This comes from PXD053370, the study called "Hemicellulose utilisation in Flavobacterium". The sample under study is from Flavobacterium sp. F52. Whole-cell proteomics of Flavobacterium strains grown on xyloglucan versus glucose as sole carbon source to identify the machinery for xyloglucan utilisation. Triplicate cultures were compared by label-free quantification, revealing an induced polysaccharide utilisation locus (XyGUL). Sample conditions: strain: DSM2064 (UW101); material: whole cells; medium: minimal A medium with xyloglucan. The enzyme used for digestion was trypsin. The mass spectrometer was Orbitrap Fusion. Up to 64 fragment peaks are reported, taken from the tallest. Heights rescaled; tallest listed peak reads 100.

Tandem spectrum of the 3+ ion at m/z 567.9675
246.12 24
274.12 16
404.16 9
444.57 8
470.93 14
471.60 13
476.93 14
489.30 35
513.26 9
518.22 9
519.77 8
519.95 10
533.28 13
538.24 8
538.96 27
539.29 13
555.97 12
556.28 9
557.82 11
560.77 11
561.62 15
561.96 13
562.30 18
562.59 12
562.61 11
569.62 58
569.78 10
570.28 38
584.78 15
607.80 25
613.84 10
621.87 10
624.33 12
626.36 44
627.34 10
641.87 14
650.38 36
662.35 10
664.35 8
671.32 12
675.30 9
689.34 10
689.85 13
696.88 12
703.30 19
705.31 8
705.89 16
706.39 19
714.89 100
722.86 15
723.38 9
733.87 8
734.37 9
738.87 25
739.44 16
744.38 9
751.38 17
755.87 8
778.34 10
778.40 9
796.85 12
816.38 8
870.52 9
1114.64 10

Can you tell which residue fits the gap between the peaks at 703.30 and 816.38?
A difference of 113.08 is observed; it matches leucine or isoleucine (L/I), residue mass 113.08.

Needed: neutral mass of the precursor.
Neutral mass: 1700.881 Da; formula: (m/z − 1.00728) × 3.

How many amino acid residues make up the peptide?
Length: 15 residues.

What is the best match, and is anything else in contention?
SWEGKDIFLHIGTAK
Chance of being right: 99%

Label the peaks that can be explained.
y13(2+) at 714.89, y6 at 626.36, y12(2+) at 650.38, y5 at 489.30, a2 at 246.12, b6 at 703.30, y13-NH3(2+) at 706.39, precursor-NH3(3+) at 562.30, b2 at 274.12, y13-H2O(2+) at 705.89, y7 at 739.44, y13(3+) at 476.93, y12-NH3(2+) at 641.87, precursor-H2O(3+) at 561.96, y10(2+) at 557.82, y11(2+) at 621.87, y10 at 1114.64, a6 at 675.30, b14(2+) at 778.40, b13-NH3(2+) at 734.37, b13-H2O(2+) at 733.87, b7 at 816.38